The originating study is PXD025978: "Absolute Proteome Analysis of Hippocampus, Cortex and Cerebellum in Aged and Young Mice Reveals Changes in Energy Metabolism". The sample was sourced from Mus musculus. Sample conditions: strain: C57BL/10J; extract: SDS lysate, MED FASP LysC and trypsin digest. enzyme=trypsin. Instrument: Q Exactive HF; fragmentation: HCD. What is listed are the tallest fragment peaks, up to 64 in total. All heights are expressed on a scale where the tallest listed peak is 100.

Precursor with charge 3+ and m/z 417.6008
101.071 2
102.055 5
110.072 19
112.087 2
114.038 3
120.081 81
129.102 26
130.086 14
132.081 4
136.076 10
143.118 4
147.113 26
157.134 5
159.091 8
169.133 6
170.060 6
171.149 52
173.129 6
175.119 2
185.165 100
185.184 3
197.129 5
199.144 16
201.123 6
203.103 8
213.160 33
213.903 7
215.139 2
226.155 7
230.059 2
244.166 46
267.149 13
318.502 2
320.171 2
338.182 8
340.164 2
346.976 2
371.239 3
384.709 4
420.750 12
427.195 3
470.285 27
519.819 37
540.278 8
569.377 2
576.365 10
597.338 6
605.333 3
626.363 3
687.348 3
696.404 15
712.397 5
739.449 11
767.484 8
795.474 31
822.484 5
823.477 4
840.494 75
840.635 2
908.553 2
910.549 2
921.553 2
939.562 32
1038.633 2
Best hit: VIVVTIRPEPK
Conf.: 0.99
Explained intensity: 66%
Bond coverage: 8 of 10
Protein's organism: Mus musculus
Fragment annotation: 102.055: imm E; 112.087: imm R-NH3; 129.102: y1-H2O; 130.086: y1-NH3; 147.113: y1; 171.149: int VV-CO; 173.129: int VT-CO; 185.165: a2; 197.129: int TI-H2O; 199.144: int VV; 201.123: int VT; 213.160: b2; 215.139: int TI; 226.155: y2-H2O; 244.166: y2; 371.239: int TIR; 420.750: y7++; 470.285: y8++; 519.819: y9++; 576.365: y10++; 626.363: y5; 739.449: y6; 822.484: y7-H2O; 840.494: y7; 921.553: y8-H2O; 939.562: y8; 1038.633: y9